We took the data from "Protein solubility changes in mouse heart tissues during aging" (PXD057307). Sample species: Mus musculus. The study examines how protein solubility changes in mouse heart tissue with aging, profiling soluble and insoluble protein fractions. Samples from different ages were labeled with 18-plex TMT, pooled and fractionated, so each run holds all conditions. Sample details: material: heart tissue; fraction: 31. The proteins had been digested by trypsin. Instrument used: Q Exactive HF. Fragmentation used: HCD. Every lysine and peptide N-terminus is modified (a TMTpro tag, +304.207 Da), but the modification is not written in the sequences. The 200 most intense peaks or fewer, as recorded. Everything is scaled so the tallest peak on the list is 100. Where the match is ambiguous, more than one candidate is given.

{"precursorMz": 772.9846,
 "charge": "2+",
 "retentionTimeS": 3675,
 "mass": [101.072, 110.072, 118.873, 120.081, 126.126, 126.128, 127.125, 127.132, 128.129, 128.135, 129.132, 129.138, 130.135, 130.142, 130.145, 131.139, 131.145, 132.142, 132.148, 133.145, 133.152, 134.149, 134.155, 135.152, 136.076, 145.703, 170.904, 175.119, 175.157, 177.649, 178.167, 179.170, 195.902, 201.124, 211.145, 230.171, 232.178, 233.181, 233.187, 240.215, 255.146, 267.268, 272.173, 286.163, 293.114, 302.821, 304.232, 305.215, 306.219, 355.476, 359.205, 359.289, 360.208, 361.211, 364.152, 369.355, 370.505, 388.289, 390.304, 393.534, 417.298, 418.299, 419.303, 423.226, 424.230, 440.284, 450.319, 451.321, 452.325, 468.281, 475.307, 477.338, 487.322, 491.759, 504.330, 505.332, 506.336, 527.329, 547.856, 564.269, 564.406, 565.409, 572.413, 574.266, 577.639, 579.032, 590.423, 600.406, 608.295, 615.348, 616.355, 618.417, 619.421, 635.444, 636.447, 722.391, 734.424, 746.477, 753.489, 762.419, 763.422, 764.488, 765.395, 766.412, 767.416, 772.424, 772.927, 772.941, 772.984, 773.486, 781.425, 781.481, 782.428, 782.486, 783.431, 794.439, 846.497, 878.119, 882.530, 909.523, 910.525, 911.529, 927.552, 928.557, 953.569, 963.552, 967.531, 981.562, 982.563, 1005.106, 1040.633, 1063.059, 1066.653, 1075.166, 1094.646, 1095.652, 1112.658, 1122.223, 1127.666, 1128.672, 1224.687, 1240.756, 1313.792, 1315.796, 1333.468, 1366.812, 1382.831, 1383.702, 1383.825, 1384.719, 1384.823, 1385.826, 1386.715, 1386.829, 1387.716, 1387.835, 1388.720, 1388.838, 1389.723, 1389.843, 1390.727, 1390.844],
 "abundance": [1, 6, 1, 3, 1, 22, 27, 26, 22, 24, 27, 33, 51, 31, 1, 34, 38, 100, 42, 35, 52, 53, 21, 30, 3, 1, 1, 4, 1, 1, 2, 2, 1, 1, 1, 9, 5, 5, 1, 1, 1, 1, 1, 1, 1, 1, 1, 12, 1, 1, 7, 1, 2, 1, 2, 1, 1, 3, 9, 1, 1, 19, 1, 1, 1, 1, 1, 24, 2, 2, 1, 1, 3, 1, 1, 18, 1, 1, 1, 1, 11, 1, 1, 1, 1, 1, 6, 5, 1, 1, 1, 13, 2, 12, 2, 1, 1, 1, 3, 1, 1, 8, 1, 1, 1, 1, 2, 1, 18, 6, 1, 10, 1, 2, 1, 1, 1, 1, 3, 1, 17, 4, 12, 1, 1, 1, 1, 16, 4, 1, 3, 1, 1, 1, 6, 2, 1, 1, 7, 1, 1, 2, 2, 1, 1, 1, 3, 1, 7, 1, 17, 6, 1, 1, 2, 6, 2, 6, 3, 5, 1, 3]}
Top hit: LSIYEALK
Est. probability: 99%
Chemical formula: C60[13C]14H123N11[15N]4O19; Calculated monoisotopic mass: 1543.9471 Da; Precursor mass error: +4.9 ppm; Explained intensity: 85%; Protein: Plectin (Plec, Q9QXS1); Residues: 3182-3189; Species: Mus musculus; Residues the ladder does not order: none
Assignments: 126.126 tag reporter, 126.128 tag reporter, 127.125 tag reporter, 127.132 tag reporter, 128.129 tag reporter, 128.135 tag reporter, 129.132 tag reporter, 129.138 tag reporter, 130.135 tag reporter, 130.142 tag reporter, 130.145 tag reporter, 131.139 tag reporter, 131.145 tag reporter, 132.142 tag reporter, 132.148 tag reporter, 133.145 tag reporter, 133.152 tag reporter, 134.149 tag reporter, 134.155 tag reporter, 135.152 tag reporter, 136.076 imm Y, 201.124 int SI, 293.114 int YE, 305.215 cleaved tag, 306.219 cleaved tag M+1, 364.152 int YEA, 390.304 a1, 418.299 b1, 419.303 b1 M+1, 451.321 y1, 452.325 y1 M+1, 477.338 a2, 487.322 b2-H2O, 505.332 b2, 506.336 b2 M+1, 564.406 y2, 565.409 y2 M+1, 590.423 a3, 600.406 b3-H2O, 618.417 b3, 619.421 b3 M+1, 635.444 y3, 636.447 y3 M+1, 746.477 y4-H2O, 753.489 a4, 764.488 y4, 772.984 precursor++, 773.486 precursor++ M+1, 781.481 b4, 782.486 b4 M+1, 882.530 a5, 910.525 b5, 911.529 b5 M+1, 927.552 y5, 928.557 y5 M+1, 953.569 a6, 963.552 b6-H2O, 981.562 b6, 982.563 b6 M+1, 1040.633 y6, 1066.653 a7, 1094.646 b7, 1095.652 b7 M+1, 1127.666 y7, 1128.672 y7 M+1